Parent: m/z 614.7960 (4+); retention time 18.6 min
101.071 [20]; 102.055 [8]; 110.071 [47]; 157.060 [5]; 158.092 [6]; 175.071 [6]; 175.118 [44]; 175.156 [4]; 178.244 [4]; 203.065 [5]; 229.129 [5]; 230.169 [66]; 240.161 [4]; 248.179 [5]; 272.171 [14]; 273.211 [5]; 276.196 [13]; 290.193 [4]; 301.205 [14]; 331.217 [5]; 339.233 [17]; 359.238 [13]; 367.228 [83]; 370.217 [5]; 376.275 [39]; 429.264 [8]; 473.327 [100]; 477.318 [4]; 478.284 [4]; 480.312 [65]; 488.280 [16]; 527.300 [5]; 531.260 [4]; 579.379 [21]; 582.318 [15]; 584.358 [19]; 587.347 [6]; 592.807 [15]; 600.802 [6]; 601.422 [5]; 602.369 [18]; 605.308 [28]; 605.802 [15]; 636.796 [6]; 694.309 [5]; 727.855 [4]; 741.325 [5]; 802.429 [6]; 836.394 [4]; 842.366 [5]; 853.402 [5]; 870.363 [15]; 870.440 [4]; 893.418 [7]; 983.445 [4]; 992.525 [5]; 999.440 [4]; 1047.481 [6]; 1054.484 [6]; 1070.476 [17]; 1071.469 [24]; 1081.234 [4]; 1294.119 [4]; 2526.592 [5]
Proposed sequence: (+229.16)-HIVSNDSSDSDDESHEPK(+229.16)
Posterior probability: 99%
Could also be: none
Formula: C95[13C]8H160N26[15N]2O41 | Calculated mass: 2455.1505 Da | Bonds covered: 9 of 17 | Order taken from the database: S4-S8, S10-S14
Peak annotations: 376.275 -> y(1), 473.327 -> y(2), 602.369 -> y(3), 370.217 -> y(4)^2, 636.796 -> y(9)^2, 694.309 -> y(10)^2, 367.228 -> b(1), 480.312 -> b(2), 579.379 -> b(3), 290.193 -> b(3)^2, 584.358 -> y(3)-H2O, 339.233 -> a(1), 157.060 -> int(SS-H2O), 175.071 -> int(SS), 203.065 -> int(DS), 102.055 -> immonium E, 110.071 -> immonium H, 230.169 -> tag ion

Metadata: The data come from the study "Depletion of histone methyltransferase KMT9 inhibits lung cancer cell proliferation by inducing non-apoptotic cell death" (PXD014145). Species of origin: Homo sapiens. The sample: strain: A549; material: cells; time: 3 days after transfection; medium: DMEM with 10% fetal calf serum; mixed conditions: siControl and siKMT9alpha knock-down, 4 replicates each. Digestion protease: trypsin. Spectra from Q Exactive, fragmentation method HCD.